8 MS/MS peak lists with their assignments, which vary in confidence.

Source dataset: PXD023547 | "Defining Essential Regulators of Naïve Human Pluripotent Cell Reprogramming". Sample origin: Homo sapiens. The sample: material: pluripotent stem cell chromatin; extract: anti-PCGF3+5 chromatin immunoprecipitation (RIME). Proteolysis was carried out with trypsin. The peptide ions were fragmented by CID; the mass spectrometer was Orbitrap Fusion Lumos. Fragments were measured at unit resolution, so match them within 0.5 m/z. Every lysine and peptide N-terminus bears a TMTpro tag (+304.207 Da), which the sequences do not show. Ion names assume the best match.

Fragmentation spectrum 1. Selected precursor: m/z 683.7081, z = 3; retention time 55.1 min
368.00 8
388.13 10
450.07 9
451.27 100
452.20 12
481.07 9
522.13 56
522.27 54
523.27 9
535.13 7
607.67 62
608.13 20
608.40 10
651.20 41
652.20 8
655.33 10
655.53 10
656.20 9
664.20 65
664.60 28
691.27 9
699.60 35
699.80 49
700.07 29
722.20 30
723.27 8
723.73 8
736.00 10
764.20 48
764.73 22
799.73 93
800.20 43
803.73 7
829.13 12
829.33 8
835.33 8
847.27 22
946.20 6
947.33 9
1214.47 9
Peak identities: 451.27 y1 +K; 522.13 y2 +A; 651.20 y3 +E; 722.20 y4 +A; 835.33 y5 +L; 535.13 b2 +DD; 847.27 b5 +PSQ; 1214.47 b9; 607.67 b9++; 664.20 b10++ +L; 699.80 b11++ +A; 764.20 b12++ +E; 799.73 b13++ +A; 829.13 b5-H2O; 655.33 b10-H2O++; 452.20 y1 iso1; 652.20 y3 iso1; 723.27 y4 iso1
Hits:
#1 DDPSQS[-18.0106]ANLLAEAK, 60%
#2 DDPS[-18.0106]QSANLLAEAK, 20%

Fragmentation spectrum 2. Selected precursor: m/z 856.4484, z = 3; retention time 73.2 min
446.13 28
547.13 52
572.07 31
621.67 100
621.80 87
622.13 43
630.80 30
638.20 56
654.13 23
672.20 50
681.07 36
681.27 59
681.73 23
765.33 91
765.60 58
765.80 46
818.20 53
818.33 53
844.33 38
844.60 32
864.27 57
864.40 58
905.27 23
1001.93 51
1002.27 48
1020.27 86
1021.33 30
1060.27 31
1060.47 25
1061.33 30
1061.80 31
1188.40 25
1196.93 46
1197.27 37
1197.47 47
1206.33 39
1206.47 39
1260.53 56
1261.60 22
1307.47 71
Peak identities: 446.13 y4; 547.13 y5 +T; 818.20 y8 +GTL; 905.27 y9 +S; 1020.27 y10 +N[+0.9840]; 1206.47 y11 +W; 1307.47 y12 +T; 654.13 y12++; 638.20 b3 +GYL; 864.40 b5 +PE; 1060.27 b7 +PV; 1260.53 b9 +TV; 630.80 b9++; 681.27 b10++ +T; 1061.80 b17++; 1197.47 b20++ +N[+0.9840]GV; 1001.93 b16-H2O++; 1021.33 y10 iso1; 1261.60 b9 iso1
Hits:
#1 GYLPEPVTVTWN[+0.9840]SGTLTN[+0.9840]GVR, 98%
Matched intensity: 46%

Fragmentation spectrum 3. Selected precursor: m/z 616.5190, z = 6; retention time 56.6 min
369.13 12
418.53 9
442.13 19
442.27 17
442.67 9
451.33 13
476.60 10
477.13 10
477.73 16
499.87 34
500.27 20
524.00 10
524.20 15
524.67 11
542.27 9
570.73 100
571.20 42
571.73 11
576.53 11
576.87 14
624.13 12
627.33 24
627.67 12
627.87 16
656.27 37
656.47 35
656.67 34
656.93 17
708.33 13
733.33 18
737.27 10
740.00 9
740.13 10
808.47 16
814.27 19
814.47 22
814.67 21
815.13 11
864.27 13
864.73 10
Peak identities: 451.33 y1 +K; 570.73 y5++; 656.47 y13+++; 477.13 b2 +N[+0.9840]G; 737.27 b4 +FI; 864.73 b10++; 624.13 b3 or y12+++
Hits:
#1 N[+0.9840]GFIQSLKDDPSQSTNVLGEAKK, 95%
Matched intensity: 25%

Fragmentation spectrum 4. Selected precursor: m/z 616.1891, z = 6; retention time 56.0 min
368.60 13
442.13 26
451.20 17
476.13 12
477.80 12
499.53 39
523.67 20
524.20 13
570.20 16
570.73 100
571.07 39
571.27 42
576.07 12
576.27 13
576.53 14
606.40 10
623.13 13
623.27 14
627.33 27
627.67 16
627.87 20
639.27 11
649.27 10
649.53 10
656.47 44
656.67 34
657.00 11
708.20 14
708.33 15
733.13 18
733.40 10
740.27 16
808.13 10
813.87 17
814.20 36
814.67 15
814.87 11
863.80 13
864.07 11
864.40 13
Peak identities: 451.20 y1 +K; 656.47 y13+++; 476.13 b2 +NG; 623.27 b3 +F; 864.40 b5 +IQ; 864.07 b10++
Hits:
#1 NGFIQSLKDDPSQSAN[+0.9840]LLAEAKK, 30%
#2 NGFIQSLKDDPSQ[+0.9840]SANLLAEAKK, 10%
#3 N[+0.9840]GFIQSLKDDPSQSANLLAEAKK, 10%

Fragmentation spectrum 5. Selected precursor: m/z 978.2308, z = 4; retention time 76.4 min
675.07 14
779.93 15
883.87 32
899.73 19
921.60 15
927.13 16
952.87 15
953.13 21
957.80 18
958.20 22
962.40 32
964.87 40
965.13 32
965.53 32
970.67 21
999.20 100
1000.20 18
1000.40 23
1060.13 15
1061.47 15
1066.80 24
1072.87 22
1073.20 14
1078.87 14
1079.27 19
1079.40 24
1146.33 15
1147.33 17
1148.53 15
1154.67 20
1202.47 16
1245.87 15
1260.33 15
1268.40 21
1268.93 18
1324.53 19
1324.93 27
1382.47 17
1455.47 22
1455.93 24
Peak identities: 675.07 y5; 1146.33 y9; 999.20 y16++; 1268.93 b16++; 1382.47 b18++ +LN; 1455.93 b19++ or y21-H2O++
Hits:
#1 ADN[+0.9840]NFNKEQQNAFYEILNM[+15.9949]PNLNEEQR selected as M+1, 20%
#2 ADNNFNKEQQN[+0.9840]AFYEILNM[+15.9949]PNLNEEQR selected as M+1, 20%

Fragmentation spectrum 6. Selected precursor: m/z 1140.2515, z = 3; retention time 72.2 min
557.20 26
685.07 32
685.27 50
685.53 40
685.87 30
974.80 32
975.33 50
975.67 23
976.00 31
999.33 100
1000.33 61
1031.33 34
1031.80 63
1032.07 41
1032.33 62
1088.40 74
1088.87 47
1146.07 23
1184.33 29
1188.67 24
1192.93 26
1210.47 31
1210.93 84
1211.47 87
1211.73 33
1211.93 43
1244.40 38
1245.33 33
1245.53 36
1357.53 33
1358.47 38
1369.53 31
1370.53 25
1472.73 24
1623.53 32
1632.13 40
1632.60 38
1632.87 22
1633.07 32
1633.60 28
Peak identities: 999.33 y8; 1244.40 y10 +NM; 1357.53 y11 +L; 1211.47 y20++; 557.20 b4++; 1369.53 b6 +QQ; 685.27 b6++; 975.33 b11++; 1031.80 b12++ +I; 1088.40 b13++ +L; 1210.47 b15++ +NM; 1000.33 y8 iso1; 1245.33 y10 iso1; 1370.53 b6 iso1
Hits:
#1 FNKDQQS[-18.0106]AFYEILNMPNLNEEQR, 25%
#2 FNKDQQSAFYE[-18.0106]ILNMPNLNEEQR, 15%

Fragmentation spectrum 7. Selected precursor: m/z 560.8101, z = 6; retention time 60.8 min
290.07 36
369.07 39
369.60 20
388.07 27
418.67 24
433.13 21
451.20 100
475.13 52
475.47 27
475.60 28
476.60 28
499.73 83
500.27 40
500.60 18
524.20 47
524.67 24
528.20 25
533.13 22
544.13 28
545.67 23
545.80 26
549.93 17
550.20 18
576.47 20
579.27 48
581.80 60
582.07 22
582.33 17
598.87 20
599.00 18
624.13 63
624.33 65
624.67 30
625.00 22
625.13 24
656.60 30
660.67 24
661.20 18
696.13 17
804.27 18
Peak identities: none
Hits: unassigned

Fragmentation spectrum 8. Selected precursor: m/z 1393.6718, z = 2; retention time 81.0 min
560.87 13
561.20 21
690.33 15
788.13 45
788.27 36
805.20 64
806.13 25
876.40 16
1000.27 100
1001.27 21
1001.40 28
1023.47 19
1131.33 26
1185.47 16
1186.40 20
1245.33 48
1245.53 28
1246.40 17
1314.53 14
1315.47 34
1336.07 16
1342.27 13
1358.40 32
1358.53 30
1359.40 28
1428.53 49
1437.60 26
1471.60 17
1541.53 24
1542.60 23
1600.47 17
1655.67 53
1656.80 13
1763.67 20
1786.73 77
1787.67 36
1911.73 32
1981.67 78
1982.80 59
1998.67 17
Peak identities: 561.20 y4; 788.13 y6 +LN; 1000.27 y8 +PN[+0.9840]; 1131.33 y9 +M; 1245.33 y10 +N; 1358.40 y11 +L; 1471.60 y12 +I; 1600.47 y13 +E; 1763.67 y14 +Y; 1981.67 y16 +AF; 690.33 b3 +EQQ; 805.20 b4 +N[+0.9840]; 876.40 b5 +A; 1023.47 b6 +F; 1186.40 b7 +Y; 1315.47 b8 +E; 1428.53 b9 +I; 1541.53 b10 +L; 1655.67 b11 +N; 1786.73 b12 +M; 1998.67 b14 +PN[+0.9840]; 806.13 b4 iso1; 1001.27 y8 iso1; 1542.60 b10 iso1; 1656.80 b11 iso1; 1787.67 b12 iso1; 1982.80 y16 iso1
Hits:
#1 EQQN[+0.9840]AFYEILNMPN[+0.9840]LNEEQR, 70%
#2 EQQN[+0.9840]AFYEILNMPNLN[+0.9840]EEQR, 25%